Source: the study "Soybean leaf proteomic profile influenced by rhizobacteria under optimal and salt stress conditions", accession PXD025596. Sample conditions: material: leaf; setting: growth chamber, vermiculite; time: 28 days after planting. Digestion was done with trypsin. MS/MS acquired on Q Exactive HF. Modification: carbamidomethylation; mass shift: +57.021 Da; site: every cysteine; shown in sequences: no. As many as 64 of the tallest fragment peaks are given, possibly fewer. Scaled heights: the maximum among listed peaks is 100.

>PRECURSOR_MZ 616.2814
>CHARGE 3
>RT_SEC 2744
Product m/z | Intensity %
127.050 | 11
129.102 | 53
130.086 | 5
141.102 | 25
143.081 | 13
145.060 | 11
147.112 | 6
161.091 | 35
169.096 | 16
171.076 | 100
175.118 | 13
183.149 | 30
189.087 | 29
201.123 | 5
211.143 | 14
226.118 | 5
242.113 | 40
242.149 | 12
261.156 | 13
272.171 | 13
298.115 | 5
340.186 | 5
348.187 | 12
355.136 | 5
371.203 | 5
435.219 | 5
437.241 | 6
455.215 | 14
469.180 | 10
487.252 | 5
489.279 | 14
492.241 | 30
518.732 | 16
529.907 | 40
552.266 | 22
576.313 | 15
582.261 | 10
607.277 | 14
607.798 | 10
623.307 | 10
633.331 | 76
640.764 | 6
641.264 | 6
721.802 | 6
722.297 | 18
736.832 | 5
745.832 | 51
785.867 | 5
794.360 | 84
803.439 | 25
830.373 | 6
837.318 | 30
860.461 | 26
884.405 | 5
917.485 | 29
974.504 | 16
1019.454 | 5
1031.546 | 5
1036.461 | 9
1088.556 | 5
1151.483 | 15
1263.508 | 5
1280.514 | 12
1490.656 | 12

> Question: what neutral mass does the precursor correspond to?
(m/z − 1.00728) × 3 = 1845.822 Da.

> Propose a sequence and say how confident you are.
TSAPPIEDAKDDDGSSNK, 99%

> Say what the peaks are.
| m/z | ion |
|---|---|
| 171.076 | b2-18 |
| 794.360 | y15(2+) |
| 129.102 | y1-18 |
| 745.832 | y14(2+) |
| 242.113 | b3-18 |
| 529.907 | y15(3+) |
| 161.091 | a2 |
| 492.241 | y5 |
| 183.149 | internal PI-28 |
| 837.318 | y8 |
| 189.087 | b2 |
| 141.102 | internal AP-28 |
| 552.266 | internal PPIED |
| 722.297 | y7 |
| 169.096 | internal AP |
| 518.732 | y10(2+) |
| 1151.483 | y11 |
| 211.143 | internal PI |
| 455.215 | internal PIED |
| 261.156 | y2 |
| 1490.656 | y14 |
| 348.187 | y3 |
| 1280.514 | y12 |
| 127.050 | internal GS-18 |
| 145.060 | internal GS |
| 1036.461 | y10 |
| 641.264 | y12(2+) iso1 |
| 640.764 | y12(2+) |
| 147.112 | y1 |
| 437.241 | internal PPIE |
| 736.832 | y14-18(2+) |
| 340.186 | internal PIE |
| 130.086 | y1-17 |
| 435.219 | y4 |
| 1263.508 | y12-17 |